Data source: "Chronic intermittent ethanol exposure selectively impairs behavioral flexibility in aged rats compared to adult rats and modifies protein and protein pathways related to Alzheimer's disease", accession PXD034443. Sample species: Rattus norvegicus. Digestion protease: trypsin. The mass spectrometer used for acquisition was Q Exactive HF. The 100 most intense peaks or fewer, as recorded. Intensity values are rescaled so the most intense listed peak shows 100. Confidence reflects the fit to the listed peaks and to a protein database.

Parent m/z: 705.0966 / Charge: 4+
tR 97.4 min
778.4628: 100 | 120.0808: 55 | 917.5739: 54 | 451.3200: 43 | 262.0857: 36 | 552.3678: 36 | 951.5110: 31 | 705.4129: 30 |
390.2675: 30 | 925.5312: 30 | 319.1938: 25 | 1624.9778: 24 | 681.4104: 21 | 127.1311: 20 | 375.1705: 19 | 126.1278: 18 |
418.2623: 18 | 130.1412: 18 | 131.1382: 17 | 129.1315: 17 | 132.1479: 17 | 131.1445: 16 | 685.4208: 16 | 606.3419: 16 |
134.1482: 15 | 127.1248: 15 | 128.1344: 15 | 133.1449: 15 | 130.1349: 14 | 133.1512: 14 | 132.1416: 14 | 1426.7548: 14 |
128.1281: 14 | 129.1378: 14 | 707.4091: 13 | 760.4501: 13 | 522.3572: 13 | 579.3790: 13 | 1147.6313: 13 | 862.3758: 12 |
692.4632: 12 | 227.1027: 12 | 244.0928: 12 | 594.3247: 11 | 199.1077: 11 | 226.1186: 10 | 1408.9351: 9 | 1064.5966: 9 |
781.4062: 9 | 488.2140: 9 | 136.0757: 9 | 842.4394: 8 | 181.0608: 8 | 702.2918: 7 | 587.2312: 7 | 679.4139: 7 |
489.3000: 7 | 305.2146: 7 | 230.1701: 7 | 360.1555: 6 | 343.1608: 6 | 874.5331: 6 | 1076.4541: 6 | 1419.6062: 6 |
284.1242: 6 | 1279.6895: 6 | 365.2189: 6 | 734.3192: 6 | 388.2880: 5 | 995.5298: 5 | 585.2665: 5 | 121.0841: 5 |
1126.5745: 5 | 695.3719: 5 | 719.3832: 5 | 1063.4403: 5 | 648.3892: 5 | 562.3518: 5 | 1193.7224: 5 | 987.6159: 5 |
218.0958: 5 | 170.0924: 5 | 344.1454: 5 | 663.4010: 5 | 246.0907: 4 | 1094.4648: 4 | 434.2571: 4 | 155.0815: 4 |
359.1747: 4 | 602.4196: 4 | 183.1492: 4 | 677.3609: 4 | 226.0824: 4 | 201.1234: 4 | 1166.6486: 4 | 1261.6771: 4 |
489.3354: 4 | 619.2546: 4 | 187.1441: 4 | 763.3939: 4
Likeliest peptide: NM(ox)IPFDQMTIDDLNEVFPETK(tmtpro) (confidence 98%)
Mods: oxidation on M2 and a TMTpro tag on K21
Theoretical neutral mass: 2816.3573 Da
Precursor mass error: -0.0 ppm
Bond coverage: 10 of 20
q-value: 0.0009
Source protein: ATP synthase peripheral stalk subunit d, mitochondrial (Atp5pd, P31399)
Protein positions: 124-144
Neutral mass: 2816.357 Da
Assignments: 120.0808 = Imm-F, 121.0841 = Imm-F 13C, 126.1278 = tag reporter, 127.1248 = tag reporter, 127.1311 = tag reporter, 128.1281 = tag reporter, 128.1344 = tag reporter, 129.1315 = tag reporter, 129.1378 = tag reporter, 130.1349 = tag reporter, 130.1412 = tag reporter, 131.1382 = tag reporter, 131.1445 = tag reporter, 132.1416 = tag reporter, 132.1479 = tag reporter, 133.1449 = tag reporter, 133.1512 = tag reporter, 134.1482 = tag reporter, 262.0857 = b2, 305.2146 = tag ion, 343.1608 = internal-DLN, 344.1454 = internal-IDD, 360.1555 = internal-PFD, 375.1705 = b3, 451.3200 = y1, 488.2140 = internal-PFDQ, 552.3678 = y2, 619.2546 = internal-PFDQM, 663.4010 = y3-H2O, 681.4104 = y3, 734.3192 = b6, 760.4501 = y4-H2O, 778.4628 = y4, 862.3758 = b7, 925.5312 = y5, 1076.4541 = b9-H2O, 1094.4648 = b9